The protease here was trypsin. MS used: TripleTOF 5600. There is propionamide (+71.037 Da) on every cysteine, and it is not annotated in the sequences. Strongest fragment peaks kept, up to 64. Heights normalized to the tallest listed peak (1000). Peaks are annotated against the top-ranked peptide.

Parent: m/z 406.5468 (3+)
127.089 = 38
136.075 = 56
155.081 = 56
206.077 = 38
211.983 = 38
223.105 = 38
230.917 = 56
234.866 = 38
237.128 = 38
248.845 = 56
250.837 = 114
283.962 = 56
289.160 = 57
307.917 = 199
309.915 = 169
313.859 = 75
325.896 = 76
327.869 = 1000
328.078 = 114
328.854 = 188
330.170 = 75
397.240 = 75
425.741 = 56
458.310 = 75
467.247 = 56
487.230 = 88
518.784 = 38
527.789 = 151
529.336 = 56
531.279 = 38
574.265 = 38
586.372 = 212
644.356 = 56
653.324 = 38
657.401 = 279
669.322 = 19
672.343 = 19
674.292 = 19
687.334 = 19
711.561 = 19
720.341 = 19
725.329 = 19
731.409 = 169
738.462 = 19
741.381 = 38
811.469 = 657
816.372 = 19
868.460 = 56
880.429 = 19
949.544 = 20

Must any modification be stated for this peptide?
No, there is none to report.

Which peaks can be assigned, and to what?
731.409: y6
527.789: y9++
487.230: b4
289.160: y2
136.075: immonium Y
868.460: y7
223.105: a2
518.784: y9-H2O++
531.279: y4
574.265: b5
687.334: b6

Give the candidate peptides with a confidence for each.
* YSVHSLEINR (very high, 99%)

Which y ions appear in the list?
y2, y4, y6, y7 and y9.

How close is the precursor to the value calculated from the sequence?
The error is -1.2 ppm relative to the theoretical m/z of 406.5473.